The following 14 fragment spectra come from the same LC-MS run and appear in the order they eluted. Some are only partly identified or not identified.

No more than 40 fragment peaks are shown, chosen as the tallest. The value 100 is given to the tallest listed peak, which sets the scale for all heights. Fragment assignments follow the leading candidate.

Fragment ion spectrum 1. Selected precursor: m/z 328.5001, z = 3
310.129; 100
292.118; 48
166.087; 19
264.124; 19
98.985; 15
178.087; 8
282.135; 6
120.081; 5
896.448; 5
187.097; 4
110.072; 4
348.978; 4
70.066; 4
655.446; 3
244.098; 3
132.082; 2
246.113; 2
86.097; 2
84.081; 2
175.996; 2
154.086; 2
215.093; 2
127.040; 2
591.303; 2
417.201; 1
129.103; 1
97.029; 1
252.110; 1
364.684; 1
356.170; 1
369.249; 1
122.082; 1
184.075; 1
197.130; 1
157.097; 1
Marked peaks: {"70.07": "Imm-P", "86.10": "Imm-L/I", "110.07": "Imm-H", "157.10": "a2", "356.17": "y6-NH3++", "364.68": "y6++", "591.30": "y5", "896.45": "y8"}
Interpretation: SPAHAHNHL, 90%

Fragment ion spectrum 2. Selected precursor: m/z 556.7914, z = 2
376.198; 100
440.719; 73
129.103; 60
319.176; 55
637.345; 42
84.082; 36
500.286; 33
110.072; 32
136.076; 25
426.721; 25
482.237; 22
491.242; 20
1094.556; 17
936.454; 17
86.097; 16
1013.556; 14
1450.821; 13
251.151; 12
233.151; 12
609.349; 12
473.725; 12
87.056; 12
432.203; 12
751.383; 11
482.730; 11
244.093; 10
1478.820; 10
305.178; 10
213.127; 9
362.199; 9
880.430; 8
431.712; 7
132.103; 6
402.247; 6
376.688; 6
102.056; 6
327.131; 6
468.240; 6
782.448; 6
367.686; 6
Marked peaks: {"86.10": "Imm-L/I", "87.06": "Imm-N", "102.06": "Imm-E", "110.07": "Imm-H", "132.10": "y1", "233.15": "y2", "244.09": "int(NE)", "319.18": "b5++", "367.69": "b6-NH3++", "376.20": "b6++", "431.71": "b7-H2O++", "432.20": "b7-NH3++", "440.72": "b7++", "482.24": "b8-H2O++", "482.73": "b8-NH3++", "491.24": "b8++", "500.29": "b4", "609.35": "a5", "637.35": "b5", "751.38": "b6", "880.43": "b7"}
Interpretation: RLTEHNETI, 99%

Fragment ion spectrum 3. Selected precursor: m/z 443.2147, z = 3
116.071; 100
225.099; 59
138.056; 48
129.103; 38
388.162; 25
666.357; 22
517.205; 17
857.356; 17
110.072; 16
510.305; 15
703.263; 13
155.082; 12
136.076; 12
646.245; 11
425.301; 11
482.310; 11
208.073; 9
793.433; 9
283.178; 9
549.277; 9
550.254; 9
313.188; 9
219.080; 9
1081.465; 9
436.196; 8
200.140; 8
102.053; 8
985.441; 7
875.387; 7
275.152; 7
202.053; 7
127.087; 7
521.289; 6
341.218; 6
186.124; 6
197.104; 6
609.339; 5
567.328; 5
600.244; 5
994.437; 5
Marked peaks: {"110.07": "Imm-H", "116.07": "y1", "127.09": "int(GP-CO)", "136.08": "Imm-Y", "155.08": "int(GP)", "186.12": "int(GK)", "197.10": "a2", "225.10": "b2", "283.18": "int(PGK)", "313.19": "y6++", "388.16": "b3", "510.31": "int(PGKNL)", "517.21": "b4", "646.25": "b5", "985.44": "b9", "1081.47": "b10-H2O"}
Interpretation: SHYEEGPGKNLP, 99%

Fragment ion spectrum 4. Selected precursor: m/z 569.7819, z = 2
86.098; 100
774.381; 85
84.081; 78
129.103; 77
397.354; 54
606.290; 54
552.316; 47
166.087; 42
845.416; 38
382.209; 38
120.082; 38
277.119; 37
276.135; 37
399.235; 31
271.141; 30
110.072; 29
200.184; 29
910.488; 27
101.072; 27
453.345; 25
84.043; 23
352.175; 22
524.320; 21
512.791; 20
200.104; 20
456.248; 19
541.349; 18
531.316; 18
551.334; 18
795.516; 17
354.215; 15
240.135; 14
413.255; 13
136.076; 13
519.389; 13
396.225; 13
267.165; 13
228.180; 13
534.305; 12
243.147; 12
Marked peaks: {"84.04": "Imm-Q-NH3", "84.08": "Imm-K-NH3", "101.07": "Imm-Q", "120.08": "Imm-F", "136.08": "Imm-Y", "166.09": "y1", "240.14": "int(APA)", "271.14": "int(AAQ)", "276.14": "y2-H2O", "277.12": "y2-NH3", "352.18": "b6++", "606.29": "b5", "774.38": "b7", "845.42": "b8"}
Interpretation: KYQDAPAAQF, 99%

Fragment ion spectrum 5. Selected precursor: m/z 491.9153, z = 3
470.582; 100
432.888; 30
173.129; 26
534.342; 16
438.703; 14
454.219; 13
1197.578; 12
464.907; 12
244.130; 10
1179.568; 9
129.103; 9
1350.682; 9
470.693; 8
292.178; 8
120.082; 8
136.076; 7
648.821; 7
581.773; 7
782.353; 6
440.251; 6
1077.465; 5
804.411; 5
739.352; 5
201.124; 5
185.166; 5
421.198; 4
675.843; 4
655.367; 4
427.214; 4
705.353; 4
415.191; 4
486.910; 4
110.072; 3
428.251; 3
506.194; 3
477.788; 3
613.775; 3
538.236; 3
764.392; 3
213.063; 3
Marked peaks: {"120.08": "Imm-F", "136.08": "Imm-Y", "292.18": "a2", "470.58": "precursor-CH4SO+++", "470.69": "b7++", "534.34": "y4", "613.78": "b9-NH3++", "764.39": "y6", "1179.57": "b9-CH4SO"}
Interpretation: RYM[+15.9949]SRDDFRVL, 60% or something unlisted, 40%

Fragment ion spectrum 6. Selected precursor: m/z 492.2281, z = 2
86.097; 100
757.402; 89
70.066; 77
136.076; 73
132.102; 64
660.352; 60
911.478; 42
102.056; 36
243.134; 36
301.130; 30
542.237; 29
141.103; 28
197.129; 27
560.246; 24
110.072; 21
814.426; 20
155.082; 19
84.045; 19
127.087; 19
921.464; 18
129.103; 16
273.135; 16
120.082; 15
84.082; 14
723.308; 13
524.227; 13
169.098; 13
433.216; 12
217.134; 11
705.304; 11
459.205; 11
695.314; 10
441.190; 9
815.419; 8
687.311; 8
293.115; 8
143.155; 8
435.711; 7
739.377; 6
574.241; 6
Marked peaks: {"84.05": "Imm-E-H2O", "86.10": "Imm-L/I", "102.06": "Imm-E", "110.07": "Imm-H", "132.10": "y1", "136.08": "Imm-Y", "243.13": "y2-H2O", "273.14": "a2", "293.12": "int(YE)", "301.13": "b2", "441.19": "b4-H2O", "459.21": "b4", "542.24": "b5-H2O", "560.25": "b5", "695.31": "a6", "705.30": "b6-H2O", "723.31": "b6"}
Interpretation: HYGTTYEI, 99%

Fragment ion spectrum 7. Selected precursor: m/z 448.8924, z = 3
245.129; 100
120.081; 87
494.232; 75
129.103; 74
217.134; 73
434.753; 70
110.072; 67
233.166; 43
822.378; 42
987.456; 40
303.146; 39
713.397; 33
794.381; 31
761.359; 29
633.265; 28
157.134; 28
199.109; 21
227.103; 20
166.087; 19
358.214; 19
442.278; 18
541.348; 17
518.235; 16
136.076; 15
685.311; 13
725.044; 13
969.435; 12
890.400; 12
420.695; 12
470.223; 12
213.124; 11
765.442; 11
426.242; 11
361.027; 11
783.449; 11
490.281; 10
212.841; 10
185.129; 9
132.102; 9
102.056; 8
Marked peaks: {"102.06": "Imm-E", "110.07": "Imm-H", "120.08": "Imm-F", "166.09": "y1", "199.11": "int(PE-CO)", "217.13": "a2", "227.10": "int(PE)", "245.13": "b2", "303.15": "y2", "358.21": "b3", "470.22": "int(PEKD)", "494.23": "y8++", "518.24": "y4", "633.27": "y5", "761.36": "y6", "890.40": "y7", "987.46": "y8"}
Interpretation: PFIPEKDSQHF, 99%

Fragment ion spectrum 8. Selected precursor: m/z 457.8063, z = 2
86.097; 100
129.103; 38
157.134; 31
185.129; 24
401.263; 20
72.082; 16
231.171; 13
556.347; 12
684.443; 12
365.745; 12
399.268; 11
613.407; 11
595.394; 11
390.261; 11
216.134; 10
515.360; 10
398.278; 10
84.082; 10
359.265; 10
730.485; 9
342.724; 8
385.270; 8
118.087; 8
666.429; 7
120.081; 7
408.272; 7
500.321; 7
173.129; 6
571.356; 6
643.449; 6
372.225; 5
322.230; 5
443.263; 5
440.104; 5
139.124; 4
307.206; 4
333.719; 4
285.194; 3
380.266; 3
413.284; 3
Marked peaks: {"72.08": "Imm-V", "84.08": "Imm-K-NH3", "86.10": "Imm-L/I", "118.09": "y1", "157.13": "a2", "185.13": "b2", "216.13": "int(SK)", "231.17": "y2", "285.19": "int(KGV)", "322.23": "y6++", "333.72": "b7-H2O++", "342.72": "b7++", "359.27": "y3", "365.75": "y7++", "372.23": "int(SKGV)", "390.26": "b8-H2O++", "398.28": "int(GVKL)", "399.27": "b8++", "401.26": "y8++", "515.36": "y5", "556.35": "b6", "643.45": "y6", "666.43": "b7-H2O", "684.44": "b7", "730.49": "y7"}
Interpretation: IASKGVKLV, 99%

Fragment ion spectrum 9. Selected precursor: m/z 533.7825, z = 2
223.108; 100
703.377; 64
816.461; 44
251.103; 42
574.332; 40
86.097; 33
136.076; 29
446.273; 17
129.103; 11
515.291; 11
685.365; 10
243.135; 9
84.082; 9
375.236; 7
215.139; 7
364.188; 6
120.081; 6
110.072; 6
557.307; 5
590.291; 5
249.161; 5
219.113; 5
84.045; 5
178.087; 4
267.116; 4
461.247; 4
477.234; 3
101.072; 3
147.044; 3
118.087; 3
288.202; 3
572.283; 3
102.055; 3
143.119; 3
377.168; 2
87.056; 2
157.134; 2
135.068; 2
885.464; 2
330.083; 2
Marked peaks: {"84.05": "Imm-E-H2O", "86.10": "Imm-L/I", "101.07": "Imm-Q", "102.06": "Imm-E", "136.08": "Imm-Y", "215.14": "int(LE-CO)", "223.11": "a2", "243.14": "int(LE)", "251.10": "b2", "288.20": "y2", "364.19": "b3", "375.24": "y3", "446.27": "y4", "557.31": "y5-NH3", "574.33": "y5", "685.37": "y6-H2O", "703.38": "y6", "816.46": "y7"}
Interpretation: SYLEQASRI, 99%

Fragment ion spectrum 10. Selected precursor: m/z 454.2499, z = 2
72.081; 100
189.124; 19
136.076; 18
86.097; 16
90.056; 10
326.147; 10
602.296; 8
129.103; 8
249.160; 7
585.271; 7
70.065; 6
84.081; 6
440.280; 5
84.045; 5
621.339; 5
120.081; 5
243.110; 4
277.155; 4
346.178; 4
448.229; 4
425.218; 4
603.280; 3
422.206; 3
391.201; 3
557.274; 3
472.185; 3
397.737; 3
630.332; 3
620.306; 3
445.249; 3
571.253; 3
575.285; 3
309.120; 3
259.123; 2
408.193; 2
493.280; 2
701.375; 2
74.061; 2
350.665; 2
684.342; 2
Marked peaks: {"72.08": "Imm-V", "74.06": "Imm-T", "86.10": "Imm-L/I", "90.06": "y1", "136.08": "Imm-Y", "189.12": "y2", "243.11": "int(NGA)", "249.16": "a2", "277.16": "b2", "391.20": "b3", "445.25": "precursor-H2O++", "602.30": "b6-H2O", "603.28": "b6-NH3", "620.31": "b6", "701.38": "b7-H2O"}
Interpretation: YLNGATVVA, 98%

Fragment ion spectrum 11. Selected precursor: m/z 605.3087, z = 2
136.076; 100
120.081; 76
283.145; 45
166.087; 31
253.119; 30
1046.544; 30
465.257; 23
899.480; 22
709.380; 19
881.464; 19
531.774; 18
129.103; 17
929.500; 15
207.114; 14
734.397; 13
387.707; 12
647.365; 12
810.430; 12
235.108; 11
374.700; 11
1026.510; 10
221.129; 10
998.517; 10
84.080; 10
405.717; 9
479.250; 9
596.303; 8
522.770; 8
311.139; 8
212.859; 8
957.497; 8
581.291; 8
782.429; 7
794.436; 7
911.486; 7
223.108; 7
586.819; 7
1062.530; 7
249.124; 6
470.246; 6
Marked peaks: {"84.08": "Imm-K-NH3", "120.08": "Imm-F", "136.08": "Imm-Y", "166.09": "y1", "221.13": "int(TF-CO)", "235.11": "y2-H2O", "249.12": "int(TF)", "253.12": "y2", "283.15": "a2", "311.14": "b2", "405.72": "b6++", "470.25": "b7-H2O++", "479.25": "b7++", "522.77": "b8++", "581.29": "b4", "596.30": "precursor-H2O++", "709.38": "b5", "782.43": "a6", "810.43": "b6", "881.46": "y7-H2O", "899.48": "y7", "929.50": "a7", "957.50": "b7", "1026.51": "b8-H2O", "1046.54": "y8"}
Interpretation: YFNRKTFSF, 99%

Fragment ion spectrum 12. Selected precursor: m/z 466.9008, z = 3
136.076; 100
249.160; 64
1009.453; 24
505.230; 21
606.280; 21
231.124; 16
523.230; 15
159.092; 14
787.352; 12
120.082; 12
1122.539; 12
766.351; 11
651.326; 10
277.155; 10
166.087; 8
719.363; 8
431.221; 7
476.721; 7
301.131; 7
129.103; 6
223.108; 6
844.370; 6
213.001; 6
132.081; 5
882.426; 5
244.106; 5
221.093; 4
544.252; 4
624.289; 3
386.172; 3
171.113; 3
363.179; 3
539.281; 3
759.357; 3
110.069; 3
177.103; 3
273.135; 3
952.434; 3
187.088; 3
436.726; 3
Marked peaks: {"120.08": "Imm-F", "136.08": "Imm-Y", "159.09": "Imm-W", "166.09": "y1", "171.11": "int(IG)", "221.09": "int(YG)", "223.11": "y2", "244.11": "int(GW)", "249.16": "a2", "273.14": "int(HY-CO)", "277.16": "b2", "301.13": "int(HY)", "386.17": "y3", "476.72": "y7++", "505.23": "y8++", "523.23": "y4", "544.25": "int(DKHY)", "651.33": "y5", "766.35": "y6", "952.43": "y7", "1009.45": "y8", "1122.54": "y9"}
Interpretation: LYIGWDKHYGF, 99%

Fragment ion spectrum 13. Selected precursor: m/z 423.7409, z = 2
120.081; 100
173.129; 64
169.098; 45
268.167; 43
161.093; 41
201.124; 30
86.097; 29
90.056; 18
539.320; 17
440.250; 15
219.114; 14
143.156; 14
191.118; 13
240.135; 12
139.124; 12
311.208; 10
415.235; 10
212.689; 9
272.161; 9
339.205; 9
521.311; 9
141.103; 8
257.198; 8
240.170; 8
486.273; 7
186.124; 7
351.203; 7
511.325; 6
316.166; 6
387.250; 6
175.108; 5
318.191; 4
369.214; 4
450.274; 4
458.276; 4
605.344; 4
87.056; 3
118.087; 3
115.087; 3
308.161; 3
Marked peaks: {"86.10": "Imm-L/I", "90.06": "y1", "120.08": "Imm-F", "141.10": "int(AP-CO)", "161.09": "y2", "169.10": "int(AP)", "173.13": "a2", "191.12": "int(FA-CO)", "201.12": "b2", "219.11": "int(FA)", "240.14": "int(APA)", "268.17": "int(PAV)", "272.16": "b3", "308.16": "y3", "339.21": "int(APAV)", "351.20": "b4-H2O", "369.21": "b4", "415.24": "int(PAVF)", "440.25": "b5", "486.27": "int(PAVFA)", "511.33": "a6", "521.31": "b6-H2O", "539.32": "b6"}
Interpretation: SLAPAVFAA, 99%

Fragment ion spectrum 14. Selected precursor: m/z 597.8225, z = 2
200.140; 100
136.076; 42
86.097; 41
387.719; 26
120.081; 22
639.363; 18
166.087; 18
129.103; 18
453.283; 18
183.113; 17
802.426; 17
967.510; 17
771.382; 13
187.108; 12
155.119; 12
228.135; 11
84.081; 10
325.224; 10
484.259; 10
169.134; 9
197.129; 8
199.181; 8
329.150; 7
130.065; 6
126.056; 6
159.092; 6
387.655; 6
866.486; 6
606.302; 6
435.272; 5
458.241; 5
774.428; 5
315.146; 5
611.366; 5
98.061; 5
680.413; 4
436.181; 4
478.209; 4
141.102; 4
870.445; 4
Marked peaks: {"84.08": "Imm-K-NH3", "86.10": "Imm-L/I", "120.08": "Imm-F", "136.08": "Imm-Y", "159.09": "Imm-W", "166.09": "y1", "169.13": "int(PV-CO)", "197.13": "int(PV)", "200.14": "a2", "228.14": "b2", "315.15": "int(QW)", "325.22": "int(PVK)", "329.15": "y2", "453.28": "int(PVKQ)", "478.21": "int(QWY)", "484.26": "y7++", "606.30": "int(KQWY)", "639.36": "int(PVKQW)", "680.41": "b6", "771.38": "y5", "802.43": "int(PVKQWY)", "866.49": "b7", "870.45": "y6", "967.51": "y7"}
Interpretation: NLPVKQWYF, 99%

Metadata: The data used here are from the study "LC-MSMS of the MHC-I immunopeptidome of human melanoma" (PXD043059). Taxonomy: Homo sapiens. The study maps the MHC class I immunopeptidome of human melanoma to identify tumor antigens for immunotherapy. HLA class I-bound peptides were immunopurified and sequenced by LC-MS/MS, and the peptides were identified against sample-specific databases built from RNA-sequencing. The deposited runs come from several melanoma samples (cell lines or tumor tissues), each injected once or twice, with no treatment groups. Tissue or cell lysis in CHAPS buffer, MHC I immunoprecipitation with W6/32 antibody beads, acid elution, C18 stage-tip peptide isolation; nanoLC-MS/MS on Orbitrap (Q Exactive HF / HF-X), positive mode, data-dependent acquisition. Sample details: extract: MHC class I immunoprecipitated peptides. Digestion: none; peptides measured without protease treatment.